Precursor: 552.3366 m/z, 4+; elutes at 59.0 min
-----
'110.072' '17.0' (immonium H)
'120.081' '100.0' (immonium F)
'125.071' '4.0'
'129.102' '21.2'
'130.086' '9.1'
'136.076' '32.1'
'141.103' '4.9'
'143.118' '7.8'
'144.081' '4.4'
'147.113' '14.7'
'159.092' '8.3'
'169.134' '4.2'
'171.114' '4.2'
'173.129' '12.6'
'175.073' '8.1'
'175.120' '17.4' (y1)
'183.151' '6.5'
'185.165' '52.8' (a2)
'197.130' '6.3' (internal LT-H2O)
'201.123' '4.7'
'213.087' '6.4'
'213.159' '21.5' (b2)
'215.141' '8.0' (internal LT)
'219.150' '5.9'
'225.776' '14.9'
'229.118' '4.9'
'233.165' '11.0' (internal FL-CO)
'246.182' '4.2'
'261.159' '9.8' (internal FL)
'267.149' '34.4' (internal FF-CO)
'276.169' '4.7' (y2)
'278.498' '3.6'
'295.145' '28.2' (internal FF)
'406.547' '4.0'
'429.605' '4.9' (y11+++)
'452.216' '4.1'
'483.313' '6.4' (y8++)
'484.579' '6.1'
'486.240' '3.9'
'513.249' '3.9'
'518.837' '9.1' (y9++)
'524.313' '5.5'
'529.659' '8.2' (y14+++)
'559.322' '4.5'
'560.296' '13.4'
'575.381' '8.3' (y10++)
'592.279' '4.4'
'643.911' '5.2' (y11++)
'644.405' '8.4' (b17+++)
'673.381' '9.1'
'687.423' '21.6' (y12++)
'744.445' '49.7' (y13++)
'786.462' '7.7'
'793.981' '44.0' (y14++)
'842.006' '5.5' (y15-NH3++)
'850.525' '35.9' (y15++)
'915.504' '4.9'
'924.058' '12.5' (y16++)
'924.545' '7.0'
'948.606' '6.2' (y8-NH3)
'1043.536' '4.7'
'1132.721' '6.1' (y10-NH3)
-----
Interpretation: IVFFLVNSHLAPRPILLTR (confidence 0.99)
Modified residues: none
Monoisotopic mass: 2205.3150 Da
Error: +1.0 ppm
Backbone bonds with an ion: 12 of 18
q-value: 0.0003
Residues whose order the peaks leave open: I1-V2, P12-L17

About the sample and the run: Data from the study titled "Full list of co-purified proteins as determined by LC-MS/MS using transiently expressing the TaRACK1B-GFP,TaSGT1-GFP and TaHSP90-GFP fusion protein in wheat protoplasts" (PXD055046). The material is from Triticum aestivum. Protoplasts harvested 16 h after transfection, lysed, immunoprecipitated on beads, glycine elution; SDS lysis, overnight trypsin digestion, C18 desalting; nanoLC (Easy nLC) Q Exactive LC-MS/MS, data-dependent acquisition. Conditions of this sample: material: protoplasts; genotype: transient expression of TaSGT1-GFP; treatment: bait TaSGT1-GFP; time: 16 h after transfection; extract: immunoprecipitation eluate. Digested with trypsin. How were the ions fragmented? By HCD.